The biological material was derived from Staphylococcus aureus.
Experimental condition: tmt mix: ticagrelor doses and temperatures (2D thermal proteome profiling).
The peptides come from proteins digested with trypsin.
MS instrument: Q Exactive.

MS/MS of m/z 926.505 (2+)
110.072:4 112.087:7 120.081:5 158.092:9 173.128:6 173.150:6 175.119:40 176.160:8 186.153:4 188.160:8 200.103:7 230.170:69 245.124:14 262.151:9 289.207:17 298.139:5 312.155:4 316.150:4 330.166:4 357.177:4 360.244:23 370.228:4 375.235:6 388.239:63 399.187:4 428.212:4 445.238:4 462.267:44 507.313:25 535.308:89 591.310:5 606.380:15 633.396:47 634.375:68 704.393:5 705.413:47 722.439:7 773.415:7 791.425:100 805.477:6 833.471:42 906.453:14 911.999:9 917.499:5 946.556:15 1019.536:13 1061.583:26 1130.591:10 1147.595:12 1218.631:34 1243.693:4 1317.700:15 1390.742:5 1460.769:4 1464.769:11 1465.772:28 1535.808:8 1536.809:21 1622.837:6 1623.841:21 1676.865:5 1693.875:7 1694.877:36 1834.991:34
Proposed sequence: [TMT6plex]-SAFVAQLDSLESLSR
Chance of being right: 99%
Molecular formula: C78[13C]4H135N20[15N]O27 | Explained intensity: 77% | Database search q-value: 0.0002 | Species: Staphylococcus aureus | Residues the ladder does not order: none
Peak annotations:
110.072 4 ?
112.087 7 imm. R-NH3
120.081 5 imm. F
158.092 9 y1-NH3
173.128 6 ?
173.150 6 ?
175.119 40 y1
176.160 8 ?
186.153 4 ?
188.160 8 ?
200.103 7 AQ internal
230.170 69 whole tag
245.124 14 y2-NH3
262.151 9 y2
289.207 17 a1
298.139 5 LDS-H2O internal
312.155 4 SLE-H2O internal
316.150 4 LDS internal
330.166 4 SLE internal
357.177 4 QLD internal
360.244 23 a2
370.228 4 b2-H2O
375.235 6 y3
388.239 63 b2
399.187 4 ?
428.212 4 AQLD internal
445.238 4 y4-NH3
462.267 44 y4
507.313 25 a3
535.308 89 b3
591.310 5 y5
606.380 15 a4
633.396 47 ?
634.375 68 b4
704.393 5 y6
705.413 47 b5
722.439 7 ?
773.415 7 y7-H2O
791.425 100 y7
805.477 6 a6
833.471 42 b6
906.453 14 y8
911.999 9 ?
917.499 5 precursor-H2O++
946.556 15 b7
1019.536 13 y9
1061.583 26 b8
1130.591 10 ?
1147.595 12 y10
1218.631 34 y11
1243.693 4 b10-H2O
1317.700 15 y12
1390.742 5 b11
1460.769 4 ?
1464.769 11 y13
1465.772 28 ?
1535.808 8 y14
1536.809 21 ?
1622.837 6 ?
1623.841 21 ?
1676.865 5 ?
1693.875 7 ?
1694.877 36 ?
1834.991 34 ?